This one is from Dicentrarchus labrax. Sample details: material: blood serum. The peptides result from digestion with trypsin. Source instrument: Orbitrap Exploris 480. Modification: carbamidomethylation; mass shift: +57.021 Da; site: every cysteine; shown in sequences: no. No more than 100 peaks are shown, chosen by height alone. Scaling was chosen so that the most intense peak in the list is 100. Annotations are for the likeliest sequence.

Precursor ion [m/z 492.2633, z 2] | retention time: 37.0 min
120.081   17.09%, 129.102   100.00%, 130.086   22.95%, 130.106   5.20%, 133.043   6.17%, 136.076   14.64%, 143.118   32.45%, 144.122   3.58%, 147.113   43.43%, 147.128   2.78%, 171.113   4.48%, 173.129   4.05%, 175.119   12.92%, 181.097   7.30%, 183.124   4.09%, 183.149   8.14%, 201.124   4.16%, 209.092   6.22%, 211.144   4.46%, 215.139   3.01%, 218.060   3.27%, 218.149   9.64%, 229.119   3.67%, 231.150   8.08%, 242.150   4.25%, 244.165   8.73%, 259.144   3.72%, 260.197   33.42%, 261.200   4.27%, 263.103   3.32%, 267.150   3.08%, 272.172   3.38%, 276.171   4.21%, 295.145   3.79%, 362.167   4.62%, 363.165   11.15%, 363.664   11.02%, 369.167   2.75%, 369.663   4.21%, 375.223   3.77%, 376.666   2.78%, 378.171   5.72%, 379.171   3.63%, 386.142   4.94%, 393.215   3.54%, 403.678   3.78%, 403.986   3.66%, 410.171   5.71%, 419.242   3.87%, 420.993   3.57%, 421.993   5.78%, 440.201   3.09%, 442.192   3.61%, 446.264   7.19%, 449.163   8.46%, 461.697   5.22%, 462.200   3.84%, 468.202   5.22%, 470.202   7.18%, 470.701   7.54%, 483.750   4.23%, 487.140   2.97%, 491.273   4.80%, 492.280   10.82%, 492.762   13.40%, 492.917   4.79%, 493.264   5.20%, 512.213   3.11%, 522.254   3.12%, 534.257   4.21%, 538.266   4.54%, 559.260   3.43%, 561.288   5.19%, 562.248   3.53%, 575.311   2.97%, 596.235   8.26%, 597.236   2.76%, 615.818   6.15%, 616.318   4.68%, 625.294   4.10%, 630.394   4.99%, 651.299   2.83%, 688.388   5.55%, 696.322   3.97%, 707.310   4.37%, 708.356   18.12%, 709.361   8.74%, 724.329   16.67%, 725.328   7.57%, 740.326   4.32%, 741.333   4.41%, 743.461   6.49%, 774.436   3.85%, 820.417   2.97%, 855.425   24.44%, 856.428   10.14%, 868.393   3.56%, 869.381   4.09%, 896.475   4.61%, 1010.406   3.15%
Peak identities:
| m/z | ion |
|---|---|
| 147.113 | y1 |
| 260.197 | y2 |
| 375.223 | y3 |
| 446.264 | y4 |
| 561.288 | y5 |
| 708.356 | y6 |
| 855.425 | y7 |
| 276.171 | b2 |
| 538.266 | b4 |
| 724.329 | b6 |
| 129.102 | y1-H2O |
| 130.086 | y1-NH3 |
| 259.144 | b2-NH3 |
| 707.310 | b6-NH3 |
| 483.750 | p-NH3++ |
| 410.171 | int(FFD) |
| 449.163 | int(FDAD) |
| 120.081 | immonium F |
| 130.106 | y1-H2O isotope |
| 261.200 | y2 isotope |
| 709.361 | y6 isotope |
| 725.328 | b6 isotope |
| 856.428 | y7 isotope |
Top candidate: KFFDADIK
Est. probability: 0.99
Modifications: none | Chemical formula: C47H70N10O13 | Theoretical neutral mass: 982.5124 Da | Share of listed intensity explained: 46% | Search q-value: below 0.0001 | Protein's organism: Dicentrarchus labrax | Precursor neutral mass: 982.512 Da | Order taken from the database: none